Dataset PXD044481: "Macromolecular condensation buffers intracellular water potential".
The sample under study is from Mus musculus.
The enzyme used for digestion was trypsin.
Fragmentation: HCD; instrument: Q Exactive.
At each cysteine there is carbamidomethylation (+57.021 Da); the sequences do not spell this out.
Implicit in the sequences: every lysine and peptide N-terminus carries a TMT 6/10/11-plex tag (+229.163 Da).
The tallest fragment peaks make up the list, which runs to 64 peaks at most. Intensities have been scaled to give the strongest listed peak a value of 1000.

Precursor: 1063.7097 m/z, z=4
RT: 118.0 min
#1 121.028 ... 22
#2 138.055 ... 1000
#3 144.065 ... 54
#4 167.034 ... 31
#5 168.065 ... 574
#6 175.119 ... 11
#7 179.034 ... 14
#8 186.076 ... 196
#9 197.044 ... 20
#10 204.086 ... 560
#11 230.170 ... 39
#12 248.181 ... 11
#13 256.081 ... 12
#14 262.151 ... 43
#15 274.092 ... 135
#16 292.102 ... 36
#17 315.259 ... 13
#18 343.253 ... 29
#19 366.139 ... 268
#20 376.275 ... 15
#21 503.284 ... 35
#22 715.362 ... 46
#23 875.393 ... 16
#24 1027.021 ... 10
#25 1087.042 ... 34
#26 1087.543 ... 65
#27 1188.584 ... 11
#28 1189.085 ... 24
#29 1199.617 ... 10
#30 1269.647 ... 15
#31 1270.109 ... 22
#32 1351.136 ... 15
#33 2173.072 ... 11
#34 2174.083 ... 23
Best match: LCPDCPLLAPLNDSR plus an N-glycan near 2280 Da; its composition is open, taking the precursor as the M+2 isotope peak
Confidence: 90%
Observed mass: 4250.810 Da
Matched peaks: 175.119 = y(1) +R, 262.151 = y(2) +S, 343.253 = b(1) +L, 503.284 = b(2) +C, 715.362 = b(4) +PD, 875.393 = b(5) +C, 1269.647 = b(9), 315.259 = a(1), 138.055 = ox HexNAc fragment, 144.065 = ox HexNAc fragment, 168.065 = ox HexNAc-2H2O, 186.076 = ox HexNAc-H2O, 204.086 = ox HexNAc, 366.139 = ox HexHexNAc, 1087.042 = Y1^2+, 1188.584 = Y2^2+, 2173.072 = Y1, 230.170 = intact tag, 1087.543 = Y1^2+ iso1, 1189.085 = Y2^2+ iso1, 2174.083 = Y1 iso1